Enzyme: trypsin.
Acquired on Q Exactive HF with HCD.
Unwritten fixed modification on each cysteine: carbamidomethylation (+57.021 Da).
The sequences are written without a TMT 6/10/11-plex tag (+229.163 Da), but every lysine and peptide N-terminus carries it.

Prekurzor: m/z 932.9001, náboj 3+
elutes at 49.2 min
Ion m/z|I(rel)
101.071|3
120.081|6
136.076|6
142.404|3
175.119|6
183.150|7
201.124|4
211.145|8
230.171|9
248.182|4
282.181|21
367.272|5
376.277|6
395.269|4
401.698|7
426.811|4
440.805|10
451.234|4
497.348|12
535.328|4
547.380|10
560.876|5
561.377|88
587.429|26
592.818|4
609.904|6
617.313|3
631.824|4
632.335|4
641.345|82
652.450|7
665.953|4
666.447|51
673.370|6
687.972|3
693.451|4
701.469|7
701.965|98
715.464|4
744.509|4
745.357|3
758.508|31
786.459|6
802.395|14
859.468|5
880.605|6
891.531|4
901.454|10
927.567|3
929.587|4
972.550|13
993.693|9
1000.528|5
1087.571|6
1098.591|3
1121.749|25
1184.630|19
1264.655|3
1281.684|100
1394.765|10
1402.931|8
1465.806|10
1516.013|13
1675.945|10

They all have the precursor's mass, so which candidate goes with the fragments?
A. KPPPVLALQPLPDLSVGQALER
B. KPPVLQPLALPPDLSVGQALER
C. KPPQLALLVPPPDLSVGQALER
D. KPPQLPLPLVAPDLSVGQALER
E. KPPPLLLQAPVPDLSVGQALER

(B)

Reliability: secure
Peak assignments:
175.119,y1
673.370,y6
859.468,y8
972.550,y9
1087.571,y10
1184.630,y11
592.818,y11++
1281.684,y12
641.345,y12++
1394.765,y13
1465.806,y14
1675.945,y16
587.429,b1
880.605,b4
440.805,b4++
993.693,b5
497.348,b5++
1121.749,b6
561.377,b6++
609.904,b7++
666.447,b8++
1402.931,b9
701.965,b9++
1516.013,b10
758.508,b10++
1264.655,y12-NH3
632.335,y12-H2O++
693.451,b9-NH3++
183.150,internal-PL-CO
201.124,internal-LS
211.145,internal-PL
282.181,internal-PLA
395.269,internal-PLAL
535.328,internal-PPVLQ
101.071,imm. Q
230.171,whole tag